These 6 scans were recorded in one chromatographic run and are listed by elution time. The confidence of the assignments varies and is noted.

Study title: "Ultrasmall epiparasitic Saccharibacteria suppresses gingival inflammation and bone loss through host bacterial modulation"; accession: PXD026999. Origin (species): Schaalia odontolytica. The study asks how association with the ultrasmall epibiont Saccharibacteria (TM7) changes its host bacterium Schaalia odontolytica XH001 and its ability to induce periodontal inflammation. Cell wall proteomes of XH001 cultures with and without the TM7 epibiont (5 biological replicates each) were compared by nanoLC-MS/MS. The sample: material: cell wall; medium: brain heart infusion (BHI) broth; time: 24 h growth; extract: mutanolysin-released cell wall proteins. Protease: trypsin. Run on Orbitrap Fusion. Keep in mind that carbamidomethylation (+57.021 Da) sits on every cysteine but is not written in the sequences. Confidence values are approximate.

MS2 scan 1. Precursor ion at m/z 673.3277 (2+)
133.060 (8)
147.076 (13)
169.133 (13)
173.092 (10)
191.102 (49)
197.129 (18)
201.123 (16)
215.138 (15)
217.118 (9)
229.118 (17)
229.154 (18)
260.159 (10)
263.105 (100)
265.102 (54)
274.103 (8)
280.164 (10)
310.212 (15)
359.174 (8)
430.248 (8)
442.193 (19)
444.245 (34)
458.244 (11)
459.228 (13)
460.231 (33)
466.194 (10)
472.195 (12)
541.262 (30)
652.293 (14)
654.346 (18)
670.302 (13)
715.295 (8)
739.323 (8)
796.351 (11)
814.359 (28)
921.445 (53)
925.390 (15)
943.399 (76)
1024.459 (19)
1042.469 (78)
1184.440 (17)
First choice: EVGTDPASGEVITA 90%
Monoisotopic mass: 1344.6409 Da | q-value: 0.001 | From protein: DNA topoisomerase 1 (topA, A0A0V8RZH2) | Protein positions: 752-765
Ions assigned: b11 = 1042.469, b10 = 943.399, y2 = 191.102, internal-PASGEV = 541.262, b9 = 814.359, b11-H2O = 1024.459, internal-PASGE = 442.193, b2 = 229.118, a2 = 201.123, b10-H2O = 925.390, b7-H2O = 652.293, b7 = 670.302, b9-H2O = 796.351, y2-H2O = 173.092, b8-H2O = 739.323, internal-GTD = 274.103

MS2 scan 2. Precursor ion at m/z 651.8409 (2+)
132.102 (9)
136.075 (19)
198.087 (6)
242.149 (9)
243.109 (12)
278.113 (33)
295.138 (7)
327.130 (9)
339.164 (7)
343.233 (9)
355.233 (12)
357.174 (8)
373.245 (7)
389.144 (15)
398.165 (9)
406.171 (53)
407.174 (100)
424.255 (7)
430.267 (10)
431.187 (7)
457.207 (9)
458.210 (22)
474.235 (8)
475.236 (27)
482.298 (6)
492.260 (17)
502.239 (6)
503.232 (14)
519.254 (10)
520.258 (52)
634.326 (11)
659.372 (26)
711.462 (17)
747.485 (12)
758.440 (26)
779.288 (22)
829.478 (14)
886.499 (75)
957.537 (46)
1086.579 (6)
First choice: GGTEAGAVTQSPVK as its M+1 isotope 99%
Monoisotopic mass: 1300.6623 Da | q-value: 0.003 | From protein: LacI family transcriptional regulator (APY09_04765, A0A0V8S001) | Protein positions: 296-309
Ions assigned: y9 = 886.499, y10 = 957.537, y6 = 659.372, y7 = 758.440, y8 = 829.478, y4 = 430.267, y3 = 343.233, b5-H2O = 398.165, b4-H2O = 327.130, y11 = 1086.579, b3-H2O = 198.087

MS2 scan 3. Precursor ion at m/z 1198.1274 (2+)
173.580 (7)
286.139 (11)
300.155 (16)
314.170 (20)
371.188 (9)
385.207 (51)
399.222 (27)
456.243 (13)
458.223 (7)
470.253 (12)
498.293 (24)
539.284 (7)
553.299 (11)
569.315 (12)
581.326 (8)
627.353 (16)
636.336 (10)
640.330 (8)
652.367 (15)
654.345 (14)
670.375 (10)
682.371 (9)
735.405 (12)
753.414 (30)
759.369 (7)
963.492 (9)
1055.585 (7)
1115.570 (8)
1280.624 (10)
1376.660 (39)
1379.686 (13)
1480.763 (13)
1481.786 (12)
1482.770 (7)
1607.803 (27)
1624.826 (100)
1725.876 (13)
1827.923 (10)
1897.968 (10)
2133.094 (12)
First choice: VVDAIATTPTGAQDRPVTEQVIN 90%
Monoisotopic mass: 2394.2391 Da | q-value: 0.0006 | From protein: Peptidyl-prolyl cis-trans isomerase (APY09_03105, A0A0V8RZD3) | Protein positions: 145-167
Ions assigned: y15 = 1624.826, b4 = 385.207, b8-H2O = 753.414, internal-VDAI = 399.222, y15-NH3 = 1607.803, b5 = 498.293, b3 = 314.170, internal-DAI = 300.155, b7-H2O = 652.367, internal-PVTEQV = 654.345, y16 = 1725.876, y4-NH3 = 456.243, b21-NH3 = 2133.094, internal-VDA = 286.139, y18 = 1897.968, b7 = 670.375, y9 = 1055.585, internal-VTEQ = 458.223

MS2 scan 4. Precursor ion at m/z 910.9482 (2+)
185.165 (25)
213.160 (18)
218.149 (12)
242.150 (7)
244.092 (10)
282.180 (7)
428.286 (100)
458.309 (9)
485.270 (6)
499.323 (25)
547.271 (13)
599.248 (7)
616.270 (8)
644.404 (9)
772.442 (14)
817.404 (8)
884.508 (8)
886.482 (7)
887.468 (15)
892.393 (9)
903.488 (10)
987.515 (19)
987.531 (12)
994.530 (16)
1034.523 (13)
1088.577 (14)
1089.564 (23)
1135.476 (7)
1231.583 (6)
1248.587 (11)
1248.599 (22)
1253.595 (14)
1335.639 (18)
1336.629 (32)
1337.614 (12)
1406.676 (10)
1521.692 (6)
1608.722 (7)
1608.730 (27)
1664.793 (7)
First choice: LQSIM(ox)DEAVQLDGDAAK as its M+1 isotope 70%
Ions assigned: y10 = 987.515, y2 = 218.149, y8 = 817.404, b2 = 242.150, y12 = 1231.583

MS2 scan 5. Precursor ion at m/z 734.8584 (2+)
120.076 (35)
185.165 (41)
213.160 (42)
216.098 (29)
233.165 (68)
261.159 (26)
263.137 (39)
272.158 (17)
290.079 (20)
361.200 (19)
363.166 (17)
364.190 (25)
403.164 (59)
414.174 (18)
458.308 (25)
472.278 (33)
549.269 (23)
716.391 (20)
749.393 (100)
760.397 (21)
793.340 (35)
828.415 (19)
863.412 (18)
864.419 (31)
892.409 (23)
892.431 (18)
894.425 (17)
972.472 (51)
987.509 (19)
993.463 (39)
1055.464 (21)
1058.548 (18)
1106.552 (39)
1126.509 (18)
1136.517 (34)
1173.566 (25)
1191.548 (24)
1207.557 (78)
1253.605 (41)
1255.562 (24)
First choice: FIADQDNGALEFK as its M+1 isotope 35%
Ions assigned: y11 = 1207.557, a2 = 233.165, y10 = 1136.517, b2 = 261.159, y7-H2O = 760.397

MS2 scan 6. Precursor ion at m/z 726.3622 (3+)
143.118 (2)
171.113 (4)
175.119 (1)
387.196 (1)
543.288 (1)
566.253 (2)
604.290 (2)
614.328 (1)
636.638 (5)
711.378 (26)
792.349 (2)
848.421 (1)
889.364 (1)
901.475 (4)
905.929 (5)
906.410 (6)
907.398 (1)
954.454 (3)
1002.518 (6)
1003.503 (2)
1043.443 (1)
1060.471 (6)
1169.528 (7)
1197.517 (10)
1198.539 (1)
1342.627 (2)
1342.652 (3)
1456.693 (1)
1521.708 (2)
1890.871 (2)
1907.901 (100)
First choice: AVVPPEQNPENPGHPAGVPDR 99%
Monoisotopic mass: 2176.0661 Da | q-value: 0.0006 | From protein: Multifunctional fusion protein (cpfC, A0A857AAK7) | Protein positions: 449-469
Ions assigned: y18 = 1907.901, y7 = 711.378, y10 = 1002.518, y17^2 = 905.929, y18^3 = 636.638, b2 = 171.113, y18^2 = 954.454, y13 = 1342.652, y18-NH3 = 1890.871, a2 = 143.118, y3 = 387.196, y1 = 175.119, y6 = 614.328, y14 = 1456.693, y5 = 543.288